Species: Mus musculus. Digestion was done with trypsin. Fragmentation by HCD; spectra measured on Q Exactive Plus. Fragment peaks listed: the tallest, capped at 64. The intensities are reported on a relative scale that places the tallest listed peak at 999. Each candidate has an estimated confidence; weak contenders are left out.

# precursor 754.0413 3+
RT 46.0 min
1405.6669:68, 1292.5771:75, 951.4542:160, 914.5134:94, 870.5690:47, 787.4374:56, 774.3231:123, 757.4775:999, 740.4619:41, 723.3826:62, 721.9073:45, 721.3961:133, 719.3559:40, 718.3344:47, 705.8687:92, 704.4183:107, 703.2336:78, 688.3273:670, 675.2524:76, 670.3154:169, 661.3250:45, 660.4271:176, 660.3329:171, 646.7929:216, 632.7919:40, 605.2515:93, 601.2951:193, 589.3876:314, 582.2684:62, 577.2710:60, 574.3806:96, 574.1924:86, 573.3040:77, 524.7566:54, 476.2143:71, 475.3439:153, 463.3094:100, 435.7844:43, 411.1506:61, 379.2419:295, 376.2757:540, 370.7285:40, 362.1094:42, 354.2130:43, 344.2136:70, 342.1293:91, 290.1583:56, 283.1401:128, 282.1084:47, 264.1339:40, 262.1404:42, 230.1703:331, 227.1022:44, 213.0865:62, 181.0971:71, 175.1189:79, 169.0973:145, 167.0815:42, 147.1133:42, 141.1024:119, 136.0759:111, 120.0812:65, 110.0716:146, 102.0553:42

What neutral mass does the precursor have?
The expression (m/z − 1.00728) × 3 evaluates to 2259.102 Da.

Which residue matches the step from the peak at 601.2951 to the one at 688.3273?
Here the gap is 87.0322, a match for serine (S) with its residue mass of 87.0320.

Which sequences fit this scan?
#1 [TMT6plex]-GGPC[Carbamidomethyl]SPPS[Phospho]PDELPANVK[TMT6plex], 0.98

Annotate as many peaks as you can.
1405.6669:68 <b12-H3PO4+>, 1292.5771:75 <b11-H3PO4+>, 951.4542:160 <b8-H3PO4+>, 914.5134:94 <?>, 870.5690:47 <y6+>, 787.4374:56 <?>, 774.3231:123 <?>, 757.4775:999 <y5+>, 740.4619:41 <?>, 723.3826:62 <?>, 721.9073:45 <?>, 721.3961:133 <?>, 719.3559:40 <?>, 718.3344:47 <?>, 705.8687:92 <?>, 704.4183:107 <?>, 703.2336:78 <int(PPS[Phospho]PDE)>, 688.3273:670 <b5+>, 675.2524:76 <?>, 670.3154:169 <b5-H2O+>, 661.3250:45 <?>, 660.4271:176 <y4+>, 660.3329:171 <a5+>, 646.7929:216 <?>, 632.7919:40 <?>, 605.2515:93 <?>, 601.2951:193 <b4+>, 589.3876:314 <y3+>, 582.2684:62 <?>, 577.2710:60 <?>, 574.3806:96 <?>, 574.1924:86 <int(PPS[Phospho]PD)>, 573.3040:77 <a4+>, 524.7566:54 <?>, 476.2143:71 <?>, 475.3439:153 <y2+>, 463.3094:100 <?>, 435.7844:43 <y6++>, 411.1506:61 <?>, 379.2419:295 <y5++>, 376.2757:540 <y1+>, 370.7285:40 <y5-NH3++>, 362.1094:42 <int(PPS[Phospho])>, 354.2130:43 <?>, 344.2136:70 <b2+>, 342.1293:91 <int(PDE)>, 290.1583:56 <?>, 283.1401:128 <int(PAN)>, 282.1084:47 <?>, 264.1339:40 <?>, 262.1404:42 <?>, 230.1703:331 <intact tag>, 227.1022:44 <?>, 213.0865:62 <int(PD)>, 181.0971:71 <?>, 175.1189:79 <?>, 169.0973:145 <int(PA)>, 167.0815:42 <?>, 147.1133:42 <?>, 141.1024:119 <int(PA-CO)>, 136.0759:111 <?>, 120.0812:65 <?>, 110.0716:146 <?>, 102.0553:42 <immonium E>

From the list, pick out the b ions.
b2, b4 and b5.

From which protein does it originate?
Protein scribble homolog (Scrib, Q80U72), residues 1313 to 1329.

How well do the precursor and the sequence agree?
theoretical_mz=754.0410; error=+0.4 ppm.

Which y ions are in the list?
y1, y2, y3, y4, y5 and y6.